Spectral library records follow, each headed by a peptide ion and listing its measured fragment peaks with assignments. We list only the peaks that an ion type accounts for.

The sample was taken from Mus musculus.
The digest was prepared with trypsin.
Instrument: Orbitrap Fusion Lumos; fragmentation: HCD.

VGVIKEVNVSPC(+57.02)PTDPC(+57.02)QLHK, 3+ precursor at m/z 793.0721
129.102  25 (a2);
133.042  10 (imm C(cam));
147.112  13 (y1);
230.095  30 (internal-PC(+57.02)-CO);
256.165  16 (b3);
258.090  62 (internal-PC(+57.02));
284.172  13 (y2);
341.253  9 (a4);
369.252  8 (b4);
386.152  7 (internal-PC(+57.02)Q);
391.703  7 (y6²⁺);
397.261  6 (y3);
513.306  9 (b10²⁺);
548.268  34 (y9²⁺);
571.218  12 (internal-PC(+57.02)PTD);
626.388  10 (b6);
628.284  17 (y10²⁺);
636.294  10 (internal-PC(+57.02)QLH);
668.317  8 (y5-NH3);
676.810  48 (y11²⁺);
720.321  14 (y12²⁺);
725.455  22 (b7);
782.399  90 (y6);
839.499  45 (b8);
897.426  17 (y7);
938.570  30 (b9);
1007.595  14 (b10-H2O);
1025.600  52 (b10);
1077.519  8 (y9-H2O);
1095.527  100 (y9);
1352.609  32 (y11)
P(correct): 0.99

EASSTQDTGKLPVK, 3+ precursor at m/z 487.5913
129.102  76 (y1-H2O);
130.085  35 (y1-NH3);
147.076  26 (internal-SS-CO);
147.112  65 (y1);
157.060  11 (internal-SS-H2O);
173.091  50 (a2);
175.071  13 (internal-SS);
183.076  100 (b2-H2O);
186.123  18 (internal-GK);
201.085  12 (b2);
212.102  12 (internal-TQ-H2O);
230.113  20 (internal-TQ);
246.180  13 (y2);
270.108  22 (b3-H2O);
343.233  91 (y3);
345.141  11 (internal-TQD);
371.744  29 (y7²⁺);
429.258  18 (y8²⁺);
456.318  30 (y4);
484.282  35 (y9-H2O²⁺);
484.778  56 (y9-NH3²⁺);
493.287  26 (y9²⁺);
534.806  21 (y10-H2O²⁺);
543.811  58 (y10²⁺);
587.326  46 (y11²⁺);
630.845  33 (y12²⁺);
641.434  30 (y6);
742.482  43 (y7);
857.511  74 (y8);
968.546  15 (y9-NH3);
985.572  20 (y9)
P(correct): 0.99

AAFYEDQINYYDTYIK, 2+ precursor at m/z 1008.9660
120.080  100 (imm F);
129.101  9 (y1-H2O);
130.085  11 (y1-NH3);
136.075  74 (imm Y);
143.081  7 (b2);
147.112  20 (y1);
244.091  10 (internal-DQ);
260.197  9 (y2);
265.119  17 (internal-TY);
283.143  39 (internal-FY-CO);
290.149  64 (b3);
293.113  21 (internal-YE);
311.138  17 (internal-FY);
423.258  14 (y3);
440.181  13 (internal-FYE);
524.307  35 (y4);
639.337  23 (y5);
802.400  41 (y6);
965.475  17 (y7);
1079.506  68 (y8);
1175.573  14 (y9-NH3);
1192.591  34 (y9);
1303.612  18 (y10-NH3);
1435.673  24 (y11)
P(correct): 0.99